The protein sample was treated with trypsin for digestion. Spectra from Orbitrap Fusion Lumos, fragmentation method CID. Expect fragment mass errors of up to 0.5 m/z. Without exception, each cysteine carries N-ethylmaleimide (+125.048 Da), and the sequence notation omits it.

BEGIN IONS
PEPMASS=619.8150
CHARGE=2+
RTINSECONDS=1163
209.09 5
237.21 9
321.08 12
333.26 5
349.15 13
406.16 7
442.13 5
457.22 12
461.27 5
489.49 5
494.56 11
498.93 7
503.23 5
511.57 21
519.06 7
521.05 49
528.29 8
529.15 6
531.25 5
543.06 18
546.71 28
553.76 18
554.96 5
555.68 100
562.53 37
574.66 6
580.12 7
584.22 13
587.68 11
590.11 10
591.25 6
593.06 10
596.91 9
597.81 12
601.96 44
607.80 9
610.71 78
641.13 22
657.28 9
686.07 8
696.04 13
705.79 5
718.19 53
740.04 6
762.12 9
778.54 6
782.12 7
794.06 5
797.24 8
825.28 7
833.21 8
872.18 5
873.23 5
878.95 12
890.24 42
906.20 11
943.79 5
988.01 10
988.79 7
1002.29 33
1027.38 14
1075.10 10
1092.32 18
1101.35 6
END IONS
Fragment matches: p-H2O 2+ at 610.71, y7 at 718.19, b6 at 521.05, y9 at 890.24, y11 2+ at 562.53, b12 2+ at 546.71, y11-H2O 2+ at 553.76, b12 at 1092.32, y10 at 1027.38, b4 at 349.15, a4 at 321.08, b7-H2O at 590.11, y8 at 833.21, b5 at 406.16, a7 at 580.12, y9-NH3 at 873.23, y4 at 461.27, y9-H2O at 872.18
Putative peptide: GGPHGDSGLTGRK (99%)
Modifications: none | Elemental formula: C50H83N19O18 | Theoretical neutral mass: 1237.6163 Da | Precursor mass error: -0.7 ppm | Matched intensity: 43% | Measured neutral mass: 1237.615 Da | Stretches of unproven order: S7-L9, T10-R12